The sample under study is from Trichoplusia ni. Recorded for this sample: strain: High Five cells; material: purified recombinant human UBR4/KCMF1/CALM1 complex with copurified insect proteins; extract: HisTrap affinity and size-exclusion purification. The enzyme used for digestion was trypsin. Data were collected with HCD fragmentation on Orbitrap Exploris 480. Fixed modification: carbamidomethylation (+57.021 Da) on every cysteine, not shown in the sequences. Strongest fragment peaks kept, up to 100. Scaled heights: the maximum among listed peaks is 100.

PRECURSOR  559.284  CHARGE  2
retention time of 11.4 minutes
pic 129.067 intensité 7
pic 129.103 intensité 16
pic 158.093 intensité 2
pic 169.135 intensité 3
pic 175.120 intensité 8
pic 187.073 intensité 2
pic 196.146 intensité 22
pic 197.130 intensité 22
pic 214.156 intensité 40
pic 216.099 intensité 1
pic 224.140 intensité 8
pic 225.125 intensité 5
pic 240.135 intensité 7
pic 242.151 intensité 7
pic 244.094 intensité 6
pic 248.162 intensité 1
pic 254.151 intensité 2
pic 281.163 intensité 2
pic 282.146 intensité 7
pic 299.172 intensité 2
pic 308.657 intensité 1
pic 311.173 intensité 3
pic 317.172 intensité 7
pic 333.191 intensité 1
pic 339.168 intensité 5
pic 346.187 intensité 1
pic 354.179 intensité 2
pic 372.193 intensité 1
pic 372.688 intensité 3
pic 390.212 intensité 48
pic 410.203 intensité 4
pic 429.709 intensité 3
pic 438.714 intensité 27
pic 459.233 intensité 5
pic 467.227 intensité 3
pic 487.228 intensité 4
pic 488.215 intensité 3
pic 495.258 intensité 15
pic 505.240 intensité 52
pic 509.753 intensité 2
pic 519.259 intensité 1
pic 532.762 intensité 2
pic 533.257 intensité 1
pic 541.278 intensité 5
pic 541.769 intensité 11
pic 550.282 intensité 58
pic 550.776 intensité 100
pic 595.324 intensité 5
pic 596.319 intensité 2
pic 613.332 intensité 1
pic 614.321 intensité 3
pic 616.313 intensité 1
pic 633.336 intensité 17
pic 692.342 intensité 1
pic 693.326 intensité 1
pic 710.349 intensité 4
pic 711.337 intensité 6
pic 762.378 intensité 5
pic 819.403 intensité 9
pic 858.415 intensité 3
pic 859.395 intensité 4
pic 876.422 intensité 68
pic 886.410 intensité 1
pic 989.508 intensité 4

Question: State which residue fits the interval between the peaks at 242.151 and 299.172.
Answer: Taking the difference yields 57.021, in agreement with glycine (G), residue mass 57.021.

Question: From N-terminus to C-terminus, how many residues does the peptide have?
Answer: It contains 11 residues.

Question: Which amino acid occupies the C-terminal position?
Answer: R (arginine).

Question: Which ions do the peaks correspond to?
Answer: y1 +R 175.12; y3 +GT 333.19; y4 +G 390.21; y5 +N(deam) 505.24; y6 +K 633.34; y6^2 317.17; y7 +E 762.38; y8 +G 819.40; y8^2 410.20; y9 +G 876.42; y9^2 438.71; y10 +I 989.51; y10^2 495.26; b2 +QI 242.15; b3 +G 299.17; b6 +GEK 613.33; y1-NH3 158.09; y5-H2O 487.23; y5-NH3 488.22; y6-NH3 616.31; y6-NH3^2 308.66; y7-H2O^2 372.69; y9-H2O 858.42; y9-NH3 859.40; y9-H2O^2 429.71; b2-H2O 224.14; b2-NH3 225.13; b3-H2O 281.16; b3-NH3 282.15; b4-NH3 339.17; b5-H2O 467.23; b6-H2O 595.32; b7-H2O 710.35; b7-NH3 711.34; a2 214.16; p-H2O^2 550.28; p-NH3^2 550.78; int GE 187.07; int GGT 216.10; int GGE 244.09; int GGEK 372.19

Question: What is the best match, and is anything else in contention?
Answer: QIGGEKN(deam)GGTR
Assignment confidence: 99%
Next best: n/a

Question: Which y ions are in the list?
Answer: y1, y3, y4, y5, y6, y7, y8, y9 and y10.

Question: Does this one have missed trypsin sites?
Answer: 1 (after K6).

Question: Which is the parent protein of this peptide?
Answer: Large ribosomal subunit protein eL6 (LOC113503104, A0A7E5WJ27), residues 74 to 84.

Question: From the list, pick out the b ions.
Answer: b2, b3 and b6.